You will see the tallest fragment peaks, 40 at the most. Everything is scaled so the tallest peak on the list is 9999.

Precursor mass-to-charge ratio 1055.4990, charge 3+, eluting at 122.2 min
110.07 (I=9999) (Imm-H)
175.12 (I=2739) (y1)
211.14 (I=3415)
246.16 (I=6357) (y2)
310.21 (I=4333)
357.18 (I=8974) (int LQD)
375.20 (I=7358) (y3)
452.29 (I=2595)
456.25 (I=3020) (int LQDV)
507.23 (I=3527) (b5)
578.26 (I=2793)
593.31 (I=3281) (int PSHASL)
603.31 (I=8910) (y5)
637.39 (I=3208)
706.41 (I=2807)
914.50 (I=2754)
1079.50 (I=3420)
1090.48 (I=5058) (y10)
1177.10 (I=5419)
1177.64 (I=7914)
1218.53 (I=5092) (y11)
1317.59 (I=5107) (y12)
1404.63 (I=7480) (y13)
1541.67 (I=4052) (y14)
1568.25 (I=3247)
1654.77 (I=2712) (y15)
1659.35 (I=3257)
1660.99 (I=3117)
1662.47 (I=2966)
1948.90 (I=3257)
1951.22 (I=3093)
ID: NPSHASLYNALQDVLHSVQGEADDLDEAR
Match confidence: 0.90
Could also be: n/a
Calculated monoisotopic mass: 3163.4806 Da | Error: -1.7 ppm | Bond coverage: 11 of 28 | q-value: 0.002 | Measured neutral mass: 3163.475 Da | Termini: one end was not made by the enzyme

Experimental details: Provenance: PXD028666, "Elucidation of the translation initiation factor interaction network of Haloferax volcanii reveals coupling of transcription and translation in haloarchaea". Species of origin: Haloferax volcanii. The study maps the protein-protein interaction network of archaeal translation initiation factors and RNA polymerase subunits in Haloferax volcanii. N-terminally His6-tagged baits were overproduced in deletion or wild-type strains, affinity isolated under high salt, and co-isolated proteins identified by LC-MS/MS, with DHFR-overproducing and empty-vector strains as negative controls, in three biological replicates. The sample: material: cytoplasmic extract, nickel affinity eluate; extract: His6-tag co-affinity isolation, tryptic digest. Cleavage enzyme: trypsin. Spectra from LTQ Orbitrap Velos, fragmentation method HCD.